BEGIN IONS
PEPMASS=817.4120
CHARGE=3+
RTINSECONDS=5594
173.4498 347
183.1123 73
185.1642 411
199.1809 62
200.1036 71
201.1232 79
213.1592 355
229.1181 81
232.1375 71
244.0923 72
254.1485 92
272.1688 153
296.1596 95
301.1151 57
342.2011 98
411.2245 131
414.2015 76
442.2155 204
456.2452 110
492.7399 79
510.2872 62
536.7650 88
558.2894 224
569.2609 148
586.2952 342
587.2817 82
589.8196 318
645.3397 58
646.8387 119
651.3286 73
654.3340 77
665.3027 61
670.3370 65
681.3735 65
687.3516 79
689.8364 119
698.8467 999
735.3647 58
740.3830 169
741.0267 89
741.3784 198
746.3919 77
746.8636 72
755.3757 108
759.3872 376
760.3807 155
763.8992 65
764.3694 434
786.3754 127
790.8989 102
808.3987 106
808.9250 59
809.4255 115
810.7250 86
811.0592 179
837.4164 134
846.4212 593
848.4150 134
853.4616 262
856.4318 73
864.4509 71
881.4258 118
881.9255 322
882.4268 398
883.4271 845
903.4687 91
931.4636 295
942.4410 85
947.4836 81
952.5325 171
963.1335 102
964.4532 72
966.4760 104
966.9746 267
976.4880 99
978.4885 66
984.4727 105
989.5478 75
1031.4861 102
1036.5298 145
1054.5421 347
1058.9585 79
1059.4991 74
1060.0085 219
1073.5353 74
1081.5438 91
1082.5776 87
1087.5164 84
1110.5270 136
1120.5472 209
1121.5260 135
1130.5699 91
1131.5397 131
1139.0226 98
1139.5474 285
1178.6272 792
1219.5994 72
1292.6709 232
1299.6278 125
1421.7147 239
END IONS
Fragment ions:
232.1375 → y2
586.2952 → y6
786.3754 → y8
883.4271 → y9
442.2155 → y9++
984.4727 → y10
492.7399 → y10++
1131.5397 → y11
1299.6278 → y13
698.8467 → y14++
846.4212 → y17++
759.3872 → b7
856.4318 → b8
1054.5421 → b10
569.2609 → y6-NH3
689.8364 → y14-H2O++
837.4164 → y17-H2O++
741.3784 → b7-H2O
1036.5298 → b10-H2O
244.0923 → internal GEG
296.1596 → internal PPT
411.2245 → internal AELP
Suggested sequence: DKTTAELPPTPPAFTPAEPAGEGR
Confidence: probable, 90%
Modified residues: none
Elemental formula: C108H168N28O37
Calculated monoisotopic mass: 2449.2125 Da
Mass error: +0.7 ppm
Matched intensity: 33%
Cleavages seen: 10 of 23
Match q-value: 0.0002
Neutral mass: 2449.214 Da
Order not shown by the fragments: D1-L7, P9-T10, P12-A13, A17-E18, P19-E22, G23-R24

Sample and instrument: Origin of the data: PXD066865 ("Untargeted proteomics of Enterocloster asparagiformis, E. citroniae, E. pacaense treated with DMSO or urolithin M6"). Sample conditions: material: cell lysate; treatment: vehicle (DMSO); time: 4 h. Protease for the digest: trypsin. Instrument | Orbitrap Fusion.